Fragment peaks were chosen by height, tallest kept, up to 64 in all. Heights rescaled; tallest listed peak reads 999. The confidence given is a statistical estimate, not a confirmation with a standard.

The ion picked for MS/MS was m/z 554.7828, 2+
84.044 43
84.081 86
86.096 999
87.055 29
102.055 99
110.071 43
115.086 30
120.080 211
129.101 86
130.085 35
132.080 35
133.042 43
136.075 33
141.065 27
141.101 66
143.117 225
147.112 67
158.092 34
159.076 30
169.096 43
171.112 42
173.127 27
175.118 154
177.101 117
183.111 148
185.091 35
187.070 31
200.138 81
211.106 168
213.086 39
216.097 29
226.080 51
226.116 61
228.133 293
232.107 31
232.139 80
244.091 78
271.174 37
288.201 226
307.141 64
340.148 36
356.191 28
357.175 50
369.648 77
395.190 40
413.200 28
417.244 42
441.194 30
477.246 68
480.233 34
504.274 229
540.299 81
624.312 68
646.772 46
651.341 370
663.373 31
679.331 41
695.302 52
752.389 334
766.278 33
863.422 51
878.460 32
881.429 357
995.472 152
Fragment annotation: 175.118 [y1 +R], 288.201 [y2 +L], 417.244 [y3 +E], 504.274 [y4 +S], 651.341 [y5 +F], 752.389 [y6 +T], 881.429 [y7 +E], 995.472 [y8 +N], 228.133 [b2 +LN], 357.175 [b3 +E], 158.092 [y1-NH3], 271.174 [y2-NH3], 863.422 [y7-H2O], 211.106 [b2-NH3], 340.148 [b3-NH3], 441.194 [b4-NH3], 200.138 [a2], 216.097 [NE-CO internal], 226.080 [NE-H2O internal], 244.091 [NE internal], 84.044 [immonium E-H2O], 86.096 [immonium L/I], 87.055 [immonium N], 102.055 [immonium E], 120.080 [immonium F]
Top candidate: LNETFSELR, probability 99%
Mods: none; Chemical formula: C48H77N13O17; Calculated mass: 1107.5560 Da; Mass error: -4.5 ppm; Intensity explained: 66%; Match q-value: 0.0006; From protein: Multifunctional protein CAD (CAD, P27708); Position in protein: 1559-1567; Protein's organism: Homo sapiens; Neutral mass: 1107.551 Da; Order not shown by the fragments: none

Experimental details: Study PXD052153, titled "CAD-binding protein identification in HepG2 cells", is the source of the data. The sample was obtained from Homo sapiens. Sample details: strain: HepG2; material: cell lysate; genotype: stable expression of FLAG-tagged CAD; treatment: pull-down with bait FLAG-CAD; extract: anti-FLAG M2 affinity purification, on-bead tryptic digest. Enzymatic digestion was performed using trypsin. The instrument was Q Exactive, and the fragmentation method was HCD.